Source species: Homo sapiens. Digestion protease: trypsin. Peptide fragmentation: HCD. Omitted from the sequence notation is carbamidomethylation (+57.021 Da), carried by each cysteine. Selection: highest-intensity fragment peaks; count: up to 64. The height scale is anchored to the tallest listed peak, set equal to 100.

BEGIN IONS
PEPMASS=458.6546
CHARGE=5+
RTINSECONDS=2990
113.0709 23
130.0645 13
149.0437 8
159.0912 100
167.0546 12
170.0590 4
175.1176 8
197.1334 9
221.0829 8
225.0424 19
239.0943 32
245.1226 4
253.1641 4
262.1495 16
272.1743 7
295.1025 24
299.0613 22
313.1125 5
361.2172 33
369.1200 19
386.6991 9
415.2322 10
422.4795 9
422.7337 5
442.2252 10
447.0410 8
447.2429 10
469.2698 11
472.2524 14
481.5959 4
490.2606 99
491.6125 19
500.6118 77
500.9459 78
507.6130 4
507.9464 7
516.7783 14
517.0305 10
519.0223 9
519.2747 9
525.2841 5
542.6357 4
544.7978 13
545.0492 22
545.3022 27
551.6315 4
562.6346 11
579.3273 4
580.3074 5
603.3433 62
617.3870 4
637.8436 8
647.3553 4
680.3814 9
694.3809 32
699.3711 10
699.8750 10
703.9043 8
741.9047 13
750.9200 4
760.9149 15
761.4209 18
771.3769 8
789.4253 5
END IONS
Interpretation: (+42.01)-ALRPASMDLLRPHWLEVSR (confidence 90%)
PTMs: acetylation on the N-terminus
Matched intensity: 46%
Bond coverage: 9 of 18
From protein: Lck-interacting transmembrane adapter 1 (LIME1, Q9H400)
Neutral mass: 2288.237 Da
Explained peaks:
ion	m/z
imm(W)	159.0912
y4	490.2606
b13^3+	500.9459
y5	603.3433
y3	361.2172
y12^2+ isotope	761.4209
y2	262.1495
y12^2+	760.9149
y4-H2O	472.2524
b13-H2O^2+	741.9047
y11^3+	469.2698
y6-NH3^2+	386.6991
y1	175.1176
y12^3+ isotope	507.9464
y6	789.4253
y14^3+	580.3074
y12^3+	507.6130
y2-NH3	245.1226